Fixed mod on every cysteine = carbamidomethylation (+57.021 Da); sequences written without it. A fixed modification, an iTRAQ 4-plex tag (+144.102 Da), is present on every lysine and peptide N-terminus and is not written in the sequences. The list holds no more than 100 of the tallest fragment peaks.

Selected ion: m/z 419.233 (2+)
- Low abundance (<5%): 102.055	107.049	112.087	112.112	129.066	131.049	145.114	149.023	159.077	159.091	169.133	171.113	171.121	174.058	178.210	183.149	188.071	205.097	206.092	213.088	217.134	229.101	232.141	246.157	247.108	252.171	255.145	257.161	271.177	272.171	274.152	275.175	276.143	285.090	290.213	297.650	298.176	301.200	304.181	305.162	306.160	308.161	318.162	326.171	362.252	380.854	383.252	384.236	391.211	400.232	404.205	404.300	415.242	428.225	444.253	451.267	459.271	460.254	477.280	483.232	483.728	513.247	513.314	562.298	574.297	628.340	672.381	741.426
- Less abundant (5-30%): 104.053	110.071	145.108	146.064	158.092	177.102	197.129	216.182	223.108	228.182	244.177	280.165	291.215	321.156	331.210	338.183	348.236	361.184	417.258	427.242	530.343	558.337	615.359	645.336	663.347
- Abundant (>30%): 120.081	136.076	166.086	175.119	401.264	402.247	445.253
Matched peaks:
  166.09 y1 +F
  223.11 y2 +G
  244.18 b1 +V
  331.21 b2 +S
  445.25 b3 +N
  558.34 b4 +L
  615.36 b5 +G
  672.38 b6 +G
  205.10 y2-H2O
  427.24 b3-H2O
  428.23 b3-NH3
  216.18 a1
  417.26 a3
  530.34 a4
  120.08 imm. F
  145.11 intact tag
Leading candidate: VSNLGGF, probability 0.98
Theoretical neutral mass: 836.4514 Da; Intensity explained: 42%; Cleavages seen: 6 of 6; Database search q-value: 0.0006

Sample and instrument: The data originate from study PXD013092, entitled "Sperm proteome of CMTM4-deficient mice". Source organism: Mus musculus. Sample details: material: sperm; itraq mix: Cmtm4 knockout and wild type. Enzyme used for proteolysis: trypsin. Acquisition instrument: Q Exactive.